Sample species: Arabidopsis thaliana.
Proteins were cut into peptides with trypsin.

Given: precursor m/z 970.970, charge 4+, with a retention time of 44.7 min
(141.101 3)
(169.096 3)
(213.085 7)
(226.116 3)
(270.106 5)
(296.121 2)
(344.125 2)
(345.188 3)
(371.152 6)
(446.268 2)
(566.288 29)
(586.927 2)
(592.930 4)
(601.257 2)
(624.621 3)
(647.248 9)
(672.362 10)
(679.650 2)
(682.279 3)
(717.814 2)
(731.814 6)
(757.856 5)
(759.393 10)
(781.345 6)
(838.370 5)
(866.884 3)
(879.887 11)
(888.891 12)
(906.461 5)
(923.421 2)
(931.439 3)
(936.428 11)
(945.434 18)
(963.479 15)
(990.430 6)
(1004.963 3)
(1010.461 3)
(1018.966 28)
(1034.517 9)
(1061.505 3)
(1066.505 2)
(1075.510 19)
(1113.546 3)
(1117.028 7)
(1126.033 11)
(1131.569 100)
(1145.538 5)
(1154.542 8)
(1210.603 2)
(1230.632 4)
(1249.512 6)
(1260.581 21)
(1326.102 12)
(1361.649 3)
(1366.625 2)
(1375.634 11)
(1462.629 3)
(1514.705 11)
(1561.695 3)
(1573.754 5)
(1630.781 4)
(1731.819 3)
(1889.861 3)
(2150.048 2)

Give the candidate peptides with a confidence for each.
{"HDEHQPFVSGN(deam)GGVVNTIFITGPDMVPAGFSPETLGR": "probable"}

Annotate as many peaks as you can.
141.101 PA-28 internal; 169.096 PA internal; 213.085 PD internal; 226.116 QP internal; 270.106 GPD internal; 344.125 PDM internal; 371.152 TGPD internal; 446.268 y4; 566.288 y11^2+; 592.930 b17^3+; 647.248 b5; 672.362 y6; 679.650 b19^3+; 682.279 b13^2+; 731.814 b14^2+; 759.393 y7; 781.345 b15^2+; 838.370 b16^2+; 879.887 b17-18^2+; 888.891 b17^2+; 906.461 y8; 936.428 b18-18^2+; 945.434 b18^2+; 963.479 y9; 990.430 b8; 1010.461 b19-17^2+; 1018.966 b19^2+; 1034.517 y10; 1066.505 b20-18^2+; 1075.510 b20^2+; 1117.028 b21-18^2+; 1126.033 b21^2+; 1131.569 y11; 1145.538 b22-18^2+; 1154.542 b22^2+; 1230.632 y12; 1249.512 b11; 1260.581 b24^2+; 1326.102 b25^2+; 1366.625 b26-18^2+; 1375.634 b26^2+; 1462.629 b14; 1561.695 b15; 1573.754 y15; 1630.781 y16; 1731.819 y17; 1889.861 b18

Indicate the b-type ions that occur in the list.
b5, b8, b11, b13, b14, b15, b16, b17, b18, b19, b20, b21, b22, b24, b25 and b26.

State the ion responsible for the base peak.
Peak at m/z 1131.569, assigned y11: the last 11 residues (PAGFSPETLGR), charge 1+.